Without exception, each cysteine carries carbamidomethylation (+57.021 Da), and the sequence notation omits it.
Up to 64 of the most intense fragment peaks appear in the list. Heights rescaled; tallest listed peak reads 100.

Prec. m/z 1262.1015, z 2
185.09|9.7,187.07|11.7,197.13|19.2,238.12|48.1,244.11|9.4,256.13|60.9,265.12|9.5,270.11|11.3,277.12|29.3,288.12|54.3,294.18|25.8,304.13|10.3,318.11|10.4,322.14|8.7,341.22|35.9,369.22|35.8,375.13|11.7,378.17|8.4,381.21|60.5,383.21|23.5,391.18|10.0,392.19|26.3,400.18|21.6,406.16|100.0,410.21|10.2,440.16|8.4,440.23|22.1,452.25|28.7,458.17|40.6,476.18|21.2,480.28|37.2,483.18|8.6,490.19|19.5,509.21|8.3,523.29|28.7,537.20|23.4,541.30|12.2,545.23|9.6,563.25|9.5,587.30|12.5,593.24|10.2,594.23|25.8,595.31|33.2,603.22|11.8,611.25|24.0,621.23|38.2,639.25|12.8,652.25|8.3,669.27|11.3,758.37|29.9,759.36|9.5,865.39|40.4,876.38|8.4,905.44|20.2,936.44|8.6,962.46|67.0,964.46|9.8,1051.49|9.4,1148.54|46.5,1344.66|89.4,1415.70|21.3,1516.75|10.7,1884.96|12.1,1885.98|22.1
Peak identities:
1344.66,y11
962.46,y8
256.13,internal PSA
381.21,y3
288.12,b3
238.12,internal PSA-H2O
1148.54,y9
458.17,b5-H2O
621.23,b6-H2O
480.28,y4
369.22,internal PSAL
595.31,y5
758.37,y6
294.18,y2
611.25,a6
383.21,internal PVW
440.23,internal PVWG
1415.70,y12
476.18,b5
905.44,y7
197.13,internal PV
639.25,b6
587.30,internal PVWGF
541.30,internal PSALTA
1884.96,y17
375.13,internal GEMG
187.07,internal GE
270.11,b3-H2O
1516.75,y13
318.11,internal GEM
391.18,internal WGF
185.09,internal PS
244.11,internal WG
378.17,internal YDV
Best candidate: TGEMGYPSALTAPVWGFYDVSFK
Conf.: secure
Theoretical neutral mass: 2522.1828 Da | Precursor error: +2.2 ppm | Matched intensity: 63% | Backbone bonds with an ion: 14 of 22 | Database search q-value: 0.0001 | Precursor neutral mass: 2522.188 Da

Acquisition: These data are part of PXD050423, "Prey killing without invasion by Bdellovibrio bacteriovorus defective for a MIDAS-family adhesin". Conditions of this sample: organism: Escherichia coli prey with Bdellovibrio bacteriovorus predator; strain: B. bacteriovorus HD100 Δbd0875 on E. coli S17-1; material: empty bdelloplasts enriched by Percoll gradient; genotype: predator deletion of bd0875 (MIDAS adhesin). Digest: trypsin. Recorded with HCD fragmentation (instrument: Q Exactive).